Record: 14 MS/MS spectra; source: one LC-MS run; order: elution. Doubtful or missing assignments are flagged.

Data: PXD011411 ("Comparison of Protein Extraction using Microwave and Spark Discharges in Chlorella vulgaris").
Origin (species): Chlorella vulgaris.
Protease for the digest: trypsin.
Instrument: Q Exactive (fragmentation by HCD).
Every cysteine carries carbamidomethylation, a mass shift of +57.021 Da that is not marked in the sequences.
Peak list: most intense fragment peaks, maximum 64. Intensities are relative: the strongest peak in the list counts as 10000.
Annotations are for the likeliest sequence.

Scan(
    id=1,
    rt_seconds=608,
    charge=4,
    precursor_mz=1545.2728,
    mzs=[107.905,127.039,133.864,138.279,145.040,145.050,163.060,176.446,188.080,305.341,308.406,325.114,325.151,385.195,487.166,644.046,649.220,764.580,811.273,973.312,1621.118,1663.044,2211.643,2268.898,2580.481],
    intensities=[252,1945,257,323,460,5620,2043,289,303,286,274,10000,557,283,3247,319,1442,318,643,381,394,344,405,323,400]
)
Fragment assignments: -
First choice: none found

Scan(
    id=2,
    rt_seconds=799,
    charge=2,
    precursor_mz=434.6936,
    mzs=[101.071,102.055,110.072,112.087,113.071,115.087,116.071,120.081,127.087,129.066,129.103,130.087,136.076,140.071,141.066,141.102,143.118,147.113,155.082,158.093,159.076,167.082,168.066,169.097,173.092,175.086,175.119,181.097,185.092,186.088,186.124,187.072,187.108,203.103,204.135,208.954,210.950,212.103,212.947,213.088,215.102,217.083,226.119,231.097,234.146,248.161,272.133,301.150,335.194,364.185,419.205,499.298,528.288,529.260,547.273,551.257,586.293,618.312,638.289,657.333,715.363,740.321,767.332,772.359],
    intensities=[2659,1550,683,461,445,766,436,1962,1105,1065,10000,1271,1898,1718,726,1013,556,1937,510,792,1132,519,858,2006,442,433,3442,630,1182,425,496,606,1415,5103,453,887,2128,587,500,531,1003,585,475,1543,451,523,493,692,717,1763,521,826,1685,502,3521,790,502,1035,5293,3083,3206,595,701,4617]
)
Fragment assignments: 175.119 y1 +R, 551.257 y4 +DFN, 638.289 y5 +S, 767.332 y6 +E, 231.097 b2 +TE, 158.093 y1-NH3, 272.133 y2-NH3, 419.205 y3-NH3, 213.088 b2-H2O, 203.103 a2, 102.055 E immonium, 112.087 R-NH3 immonium, 120.081 F immonium
First choice: TESDFNR (leaning)

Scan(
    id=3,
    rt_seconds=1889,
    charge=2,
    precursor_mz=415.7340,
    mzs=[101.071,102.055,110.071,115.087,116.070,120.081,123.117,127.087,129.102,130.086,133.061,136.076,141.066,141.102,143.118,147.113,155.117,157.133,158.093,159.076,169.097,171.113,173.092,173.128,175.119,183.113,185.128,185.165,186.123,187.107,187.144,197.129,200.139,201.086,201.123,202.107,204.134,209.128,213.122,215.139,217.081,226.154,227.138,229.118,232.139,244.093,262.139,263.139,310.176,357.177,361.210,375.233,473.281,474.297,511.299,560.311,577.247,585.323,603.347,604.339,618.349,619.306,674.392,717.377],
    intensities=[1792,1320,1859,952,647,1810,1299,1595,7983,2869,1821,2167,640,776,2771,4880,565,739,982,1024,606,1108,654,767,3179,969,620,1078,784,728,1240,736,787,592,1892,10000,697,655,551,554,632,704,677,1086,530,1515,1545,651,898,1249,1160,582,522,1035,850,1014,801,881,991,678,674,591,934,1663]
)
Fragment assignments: 147.113 y1 +K, 262.139 y2 +D, 361.210 y3 +V, 474.297 y4 +L, 717.377 y6 +DQ, 229.118 b2 +LD, 357.177 b3 +Q, 129.102 y1-H2O, 130.086 y1-NH3, 585.323 y5-NH3, 201.123 a2, 101.071 Q immonium
First choice: LDQLVDK (fairly confident)

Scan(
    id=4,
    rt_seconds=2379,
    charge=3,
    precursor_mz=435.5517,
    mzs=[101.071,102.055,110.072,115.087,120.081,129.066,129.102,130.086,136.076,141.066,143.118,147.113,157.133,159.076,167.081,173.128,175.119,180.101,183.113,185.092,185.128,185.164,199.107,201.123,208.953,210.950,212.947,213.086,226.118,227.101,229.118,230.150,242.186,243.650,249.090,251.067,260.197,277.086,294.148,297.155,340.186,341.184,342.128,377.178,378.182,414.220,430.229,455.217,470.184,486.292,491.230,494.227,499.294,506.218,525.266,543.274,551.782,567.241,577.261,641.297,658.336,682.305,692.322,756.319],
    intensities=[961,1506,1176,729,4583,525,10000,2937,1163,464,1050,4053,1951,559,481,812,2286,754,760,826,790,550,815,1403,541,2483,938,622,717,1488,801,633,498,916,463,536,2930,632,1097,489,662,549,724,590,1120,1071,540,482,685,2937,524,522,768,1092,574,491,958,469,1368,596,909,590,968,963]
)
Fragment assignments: 147.113 y1 +K, 260.197 y2 +L, 486.292 y4 +PE, 243.650 y4²⁺, 658.336 y6 +GD, 277.086 b2 +M[Oxidation]E, 129.102 y1-H2O, 130.086 y1-NH3, 242.186 y2-H2O, 213.086 b2-CH4SO, 342.128 b3-CH4SO, 249.090 a2, 414.220 precursor-CH4SO³⁺, 340.186 int(PEL), 102.055 E immonium
First choice: M[Oxidation]EELKGDPELK (fairly confident)

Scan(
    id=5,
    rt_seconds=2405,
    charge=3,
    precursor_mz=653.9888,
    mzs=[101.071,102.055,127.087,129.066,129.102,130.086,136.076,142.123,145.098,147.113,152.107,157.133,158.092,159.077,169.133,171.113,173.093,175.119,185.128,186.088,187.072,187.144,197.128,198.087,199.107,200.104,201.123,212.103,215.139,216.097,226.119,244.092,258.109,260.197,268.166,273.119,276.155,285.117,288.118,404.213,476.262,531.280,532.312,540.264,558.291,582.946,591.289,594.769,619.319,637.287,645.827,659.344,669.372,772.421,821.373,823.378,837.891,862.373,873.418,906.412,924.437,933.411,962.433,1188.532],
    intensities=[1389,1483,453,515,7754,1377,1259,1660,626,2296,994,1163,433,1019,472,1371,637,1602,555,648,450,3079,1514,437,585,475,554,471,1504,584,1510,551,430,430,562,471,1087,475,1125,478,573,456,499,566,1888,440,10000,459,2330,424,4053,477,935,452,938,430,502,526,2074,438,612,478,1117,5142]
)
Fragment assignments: 147.113 y1 +K, 276.155 y2 +E, 532.312 y5 +AGK, 962.433 y9, 1188.532 y11 +PE, 594.769 y11²⁺, 837.891 y16²⁺, 873.418 y17²⁺ +A, 215.139 b2 +LT, 772.421 b8, 129.102 y1-H2O, 130.086 y1-NH3, 197.128 b2-H2O, 268.166 b3-H2O, 187.144 a2, 198.087 int(AGS-H2O), 216.097 int(AGS), 258.109 int(EAG), 102.055 E immonium
First choice: LTAGSDKVPEGDEEAGKEK (fairly confident)

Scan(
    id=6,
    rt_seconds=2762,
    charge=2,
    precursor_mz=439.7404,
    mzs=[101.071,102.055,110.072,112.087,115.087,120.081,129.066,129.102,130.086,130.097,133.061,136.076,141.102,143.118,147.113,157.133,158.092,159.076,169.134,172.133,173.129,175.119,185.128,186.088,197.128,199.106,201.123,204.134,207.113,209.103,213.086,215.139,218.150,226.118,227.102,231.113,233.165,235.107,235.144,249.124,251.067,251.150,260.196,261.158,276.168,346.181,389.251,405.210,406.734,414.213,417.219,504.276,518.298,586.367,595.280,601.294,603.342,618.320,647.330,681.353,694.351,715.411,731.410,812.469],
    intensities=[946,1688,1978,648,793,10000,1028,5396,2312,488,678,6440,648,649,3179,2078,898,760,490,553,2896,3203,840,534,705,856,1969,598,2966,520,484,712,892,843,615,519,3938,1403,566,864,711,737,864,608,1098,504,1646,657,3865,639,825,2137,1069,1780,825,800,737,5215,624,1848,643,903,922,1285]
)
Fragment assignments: 175.119 y1 +R, 389.251 y3 +TI, 504.276 y4 +D, 618.320 y5 +N, 731.410 y6 +I, 261.158 b2 +FI, 158.092 y1-NH3, 601.294 y5-NH3, 233.165 a2, 112.087 R-NH3 immonium, 120.081 F immonium
First choice: FINDTIR (fairly confident)

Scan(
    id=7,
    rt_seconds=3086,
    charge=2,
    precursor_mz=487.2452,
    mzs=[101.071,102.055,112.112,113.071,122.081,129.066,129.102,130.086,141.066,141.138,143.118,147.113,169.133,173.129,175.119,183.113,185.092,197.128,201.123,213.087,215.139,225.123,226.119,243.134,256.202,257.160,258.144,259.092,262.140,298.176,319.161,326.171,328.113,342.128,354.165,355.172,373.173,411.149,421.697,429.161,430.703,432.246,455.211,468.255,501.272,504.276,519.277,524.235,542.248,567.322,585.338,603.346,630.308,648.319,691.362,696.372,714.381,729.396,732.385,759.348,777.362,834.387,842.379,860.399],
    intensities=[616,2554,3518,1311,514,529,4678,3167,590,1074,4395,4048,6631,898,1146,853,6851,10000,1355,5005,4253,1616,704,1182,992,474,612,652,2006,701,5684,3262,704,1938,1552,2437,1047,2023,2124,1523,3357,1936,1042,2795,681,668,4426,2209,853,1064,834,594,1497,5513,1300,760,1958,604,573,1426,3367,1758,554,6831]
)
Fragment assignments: 147.113 y1 +K, 519.277 y4 +DKE, 648.319 y5 +E, 860.399 y7 +DP, 430.703 y7²⁺, 326.171 b3 +LDP, 455.211 b4 +E, 129.102 y1-H2O, 130.086 y1-NH3, 258.144 y2-H2O, 630.308 y5-H2O, 421.697 y7-H2O²⁺, 201.123 a2, 298.176 a3, 342.128 int(DPE), 373.173 int(EDK), 102.055 E immonium
First choice: LDPEDKEK (doubtful)

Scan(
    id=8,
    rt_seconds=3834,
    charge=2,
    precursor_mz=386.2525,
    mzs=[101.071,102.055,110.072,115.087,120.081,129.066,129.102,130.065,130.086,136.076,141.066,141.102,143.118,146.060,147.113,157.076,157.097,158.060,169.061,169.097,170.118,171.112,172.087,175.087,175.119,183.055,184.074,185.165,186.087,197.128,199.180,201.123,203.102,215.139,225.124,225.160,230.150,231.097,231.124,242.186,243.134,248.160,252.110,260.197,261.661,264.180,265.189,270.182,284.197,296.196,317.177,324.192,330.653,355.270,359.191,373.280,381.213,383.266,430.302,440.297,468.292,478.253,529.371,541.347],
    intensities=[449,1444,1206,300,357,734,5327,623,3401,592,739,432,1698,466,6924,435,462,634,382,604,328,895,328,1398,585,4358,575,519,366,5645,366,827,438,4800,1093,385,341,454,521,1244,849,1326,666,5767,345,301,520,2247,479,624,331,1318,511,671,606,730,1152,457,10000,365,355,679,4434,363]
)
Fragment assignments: 147.113 y1 +K, 260.197 y2 +I, 373.280 y3 +I, 430.302 y4 +G, 529.371 y5 +V, 265.189 y5²⁺, 243.134 b2 +EL, 129.102 y1-H2O, 130.086 y1-NH3, 242.186 y2-H2O, 355.270 y3-H2O, 225.124 b2-H2O, 324.192 b3-H2O, 381.213 b4-H2O, 102.055 a1, 215.139 a2, 143.118 int(GI-CO), 157.097 int(VG), 171.112 int(GI), 270.182 int(LVG), 284.197 int(GII), 383.266 int(LVGI)
First choice: ELVGIIK (fairly confident)

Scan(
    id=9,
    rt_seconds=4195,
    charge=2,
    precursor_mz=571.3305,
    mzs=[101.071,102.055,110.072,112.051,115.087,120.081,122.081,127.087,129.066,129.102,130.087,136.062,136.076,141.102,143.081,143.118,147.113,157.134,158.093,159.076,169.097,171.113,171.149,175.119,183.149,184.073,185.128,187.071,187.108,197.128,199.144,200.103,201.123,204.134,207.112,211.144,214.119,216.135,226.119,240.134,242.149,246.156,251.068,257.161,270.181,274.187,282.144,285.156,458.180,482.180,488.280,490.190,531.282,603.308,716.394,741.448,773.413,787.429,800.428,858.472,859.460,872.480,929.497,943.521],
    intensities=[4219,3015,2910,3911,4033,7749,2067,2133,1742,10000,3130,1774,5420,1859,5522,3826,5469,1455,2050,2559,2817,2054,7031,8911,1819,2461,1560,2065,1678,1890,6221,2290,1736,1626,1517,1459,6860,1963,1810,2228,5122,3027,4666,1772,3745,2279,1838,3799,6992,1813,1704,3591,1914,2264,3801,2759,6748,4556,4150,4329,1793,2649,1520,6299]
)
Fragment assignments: 175.119 y1 +R, 274.187 y2 +V, 716.394 y6, 773.413 y7 +G, 872.480 y8 +V, 943.521 y9 +A, 199.144 b2 +VV, 270.181 b3 +A, 158.093 y1-NH3, 257.161 y2-NH3, 171.149 a2, 102.055 E immonium
First choice: VVAVGEALEVR (fairly confident)

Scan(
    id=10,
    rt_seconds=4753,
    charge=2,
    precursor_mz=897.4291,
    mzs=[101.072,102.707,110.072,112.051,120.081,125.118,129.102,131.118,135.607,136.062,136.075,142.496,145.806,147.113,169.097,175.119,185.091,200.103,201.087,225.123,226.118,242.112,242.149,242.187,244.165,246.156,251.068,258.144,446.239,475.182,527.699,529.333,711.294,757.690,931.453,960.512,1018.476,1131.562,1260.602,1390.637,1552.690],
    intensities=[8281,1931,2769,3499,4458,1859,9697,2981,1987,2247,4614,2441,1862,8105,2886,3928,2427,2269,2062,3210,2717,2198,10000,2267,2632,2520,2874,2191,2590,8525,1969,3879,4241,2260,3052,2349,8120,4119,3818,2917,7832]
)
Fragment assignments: 175.119 y1 +R, 246.156 y2 +A, 446.239 y4 +AE, 931.453 y8, 1018.476 y9 +S, 1131.562 y10 +L, 1260.602 y11 +E, 1552.690 y13 +YE, 242.149 b2 +IQ, 225.123 b2-NH3, 101.072 Q immonium, 136.075 Y immonium
First choice: IQYEELSDEQIAEAR (confident)

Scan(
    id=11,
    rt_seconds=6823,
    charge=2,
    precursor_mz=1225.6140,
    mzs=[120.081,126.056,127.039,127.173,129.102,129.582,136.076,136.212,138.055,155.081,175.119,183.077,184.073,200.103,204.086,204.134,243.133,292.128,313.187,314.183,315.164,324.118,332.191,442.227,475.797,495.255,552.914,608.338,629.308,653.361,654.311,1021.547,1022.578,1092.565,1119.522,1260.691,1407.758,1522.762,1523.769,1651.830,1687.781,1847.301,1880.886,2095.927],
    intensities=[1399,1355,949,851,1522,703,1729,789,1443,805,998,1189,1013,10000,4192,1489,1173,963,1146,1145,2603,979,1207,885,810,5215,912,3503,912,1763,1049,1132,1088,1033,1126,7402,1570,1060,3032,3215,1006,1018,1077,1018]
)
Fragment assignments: 204.134 y2 +GK, 332.191 y3 +Q, 495.255 y4 +Y, 608.338 y5 +I, 1260.691 y12, 1407.758 y13 +F, 200.103 b2 +AQ, 313.187 b3 +I, 442.227 b4 +E, 129.102 y1-H2O, 314.183 y3-H2O, 315.164 y3-NH3, 183.077 b2-NH3, 654.311 b6-H2O, 243.133 int(IE), 292.128 int(YQ), 120.081 F immonium, 136.076 Y immonium
First choice: AQIEETQGADFPAASLNVIYQGK (fairly confident)

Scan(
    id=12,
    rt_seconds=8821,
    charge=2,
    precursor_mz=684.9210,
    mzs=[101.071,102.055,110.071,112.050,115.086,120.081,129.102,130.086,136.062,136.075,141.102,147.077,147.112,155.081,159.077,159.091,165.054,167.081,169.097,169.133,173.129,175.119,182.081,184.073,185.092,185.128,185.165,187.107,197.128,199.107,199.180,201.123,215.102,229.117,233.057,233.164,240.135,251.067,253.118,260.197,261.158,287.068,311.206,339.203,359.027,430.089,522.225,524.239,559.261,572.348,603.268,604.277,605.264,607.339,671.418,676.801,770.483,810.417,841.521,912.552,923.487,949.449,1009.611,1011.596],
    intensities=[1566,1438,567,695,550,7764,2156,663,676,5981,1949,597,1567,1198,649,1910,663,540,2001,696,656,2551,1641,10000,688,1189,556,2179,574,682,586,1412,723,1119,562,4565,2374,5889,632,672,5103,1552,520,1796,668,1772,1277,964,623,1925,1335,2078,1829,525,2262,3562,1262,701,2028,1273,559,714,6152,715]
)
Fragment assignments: 175.119 y1 +R, 572.348 y6, 671.418 y7 +V, 770.483 y8 +V, 841.521 y9 +A, 912.552 y10 +A, 1009.611 y11 +P, 261.158 b2 +FL, 233.164 a2, 240.135 int(PAA), 339.203 int(VPAA), 120.081 F immonium
First choice: FLVPAAVVGAVLGR (confident)

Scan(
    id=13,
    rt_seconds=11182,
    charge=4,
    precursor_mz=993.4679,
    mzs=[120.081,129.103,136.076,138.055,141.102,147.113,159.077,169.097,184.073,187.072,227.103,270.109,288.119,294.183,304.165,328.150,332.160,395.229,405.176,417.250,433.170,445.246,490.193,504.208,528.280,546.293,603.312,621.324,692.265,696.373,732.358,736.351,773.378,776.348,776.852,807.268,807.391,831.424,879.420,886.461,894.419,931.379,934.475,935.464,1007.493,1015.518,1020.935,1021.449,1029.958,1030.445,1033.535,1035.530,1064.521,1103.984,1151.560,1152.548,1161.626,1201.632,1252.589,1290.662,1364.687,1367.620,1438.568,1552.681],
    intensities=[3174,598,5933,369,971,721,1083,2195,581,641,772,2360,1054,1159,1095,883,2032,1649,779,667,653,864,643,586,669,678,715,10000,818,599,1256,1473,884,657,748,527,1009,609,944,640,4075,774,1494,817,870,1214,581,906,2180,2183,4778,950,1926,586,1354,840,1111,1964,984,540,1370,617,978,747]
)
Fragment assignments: -
First choice: no peptide assigned

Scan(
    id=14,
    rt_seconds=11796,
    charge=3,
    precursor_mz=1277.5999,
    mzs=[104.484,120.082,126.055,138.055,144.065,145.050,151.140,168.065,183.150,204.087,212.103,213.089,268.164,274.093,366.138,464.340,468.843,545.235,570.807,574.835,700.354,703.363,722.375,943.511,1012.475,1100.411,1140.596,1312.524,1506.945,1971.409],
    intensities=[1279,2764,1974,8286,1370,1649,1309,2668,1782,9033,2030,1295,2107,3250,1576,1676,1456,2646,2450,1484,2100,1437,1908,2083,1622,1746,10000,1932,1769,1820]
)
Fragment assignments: -
First choice: not identified